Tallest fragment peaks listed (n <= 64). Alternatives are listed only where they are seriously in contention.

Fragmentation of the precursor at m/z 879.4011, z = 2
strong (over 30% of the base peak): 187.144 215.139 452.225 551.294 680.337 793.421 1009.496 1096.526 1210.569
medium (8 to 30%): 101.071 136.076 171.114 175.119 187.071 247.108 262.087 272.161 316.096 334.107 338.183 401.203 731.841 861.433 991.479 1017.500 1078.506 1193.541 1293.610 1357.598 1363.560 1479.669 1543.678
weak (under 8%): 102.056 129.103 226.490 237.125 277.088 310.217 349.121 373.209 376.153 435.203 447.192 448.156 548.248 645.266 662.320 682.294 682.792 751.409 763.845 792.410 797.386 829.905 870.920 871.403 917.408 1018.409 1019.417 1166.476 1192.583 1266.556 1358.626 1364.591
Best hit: TLGEM(ox)NSESLEVNYR (confident, 99%)
Molecular formula: C72H116N20O29S
Cleavages seen: 12 of 14
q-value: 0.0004
Protein match: DNA replication licensing factor MCM2 (MCM2, P29469)
Position in protein: 233-247
Species: Saccharomyces cerevisiae
Measured neutral mass: 1756.788 Da
Residues the ladder does not order: T1-L2, E8-S9
Ion assignments: 187.144 -> a2; 1210.569 -> y10; 1009.496 -> y8; 680.337 -> y5; 1096.526 -> y9; 452.225 -> y3; 551.294 -> y4; 793.421 -> y6; 215.139 -> b2; 175.119 -> y1; 1293.610 -> y11-CH4SO; 334.107 -> int. GEM(ox); 272.161 -> b3; 1479.669 -> y13-CH4SO; 338.183 -> y2; 1357.598 -> y11; 1543.678 -> y13; 1193.541 -> y10-NH3; 187.071 -> int. GE; 262.087 -> int. M(ox)N; 991.479 -> y8-H2O; 401.203 -> b4; 316.096 -> int. GEM(ox)-H2O; 136.076 -> imm(Y); 171.114 -> int. LG; 435.203 -> y3-NH3; 447.192 -> int. LGEM(ox); 373.209 -> a4; 102.056 -> imm(E); 662.320 -> y5-H2O

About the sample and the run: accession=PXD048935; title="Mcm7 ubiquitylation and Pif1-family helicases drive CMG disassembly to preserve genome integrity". Taxon: Saccharomyces cerevisiae. IgG bead immunoprecipitation from S-phase yeast extracts; SDS-PAGE on 4-12% Bis-Tris gels; each lane cut into 40 slices, trypsin digested (GeLC40); LC-MS/MS on Orbitrap Exploris 480; Scaffold analysis. Conditions of this sample: strain: W303 background; material: cell extract immunoprecipitate; time: mid S-phase; extract: IgG immunoprecipitation, gel lane cut into 40 slices. Cleavage enzyme: trypsin. The mass spectrometer was Orbitrap Exploris 480.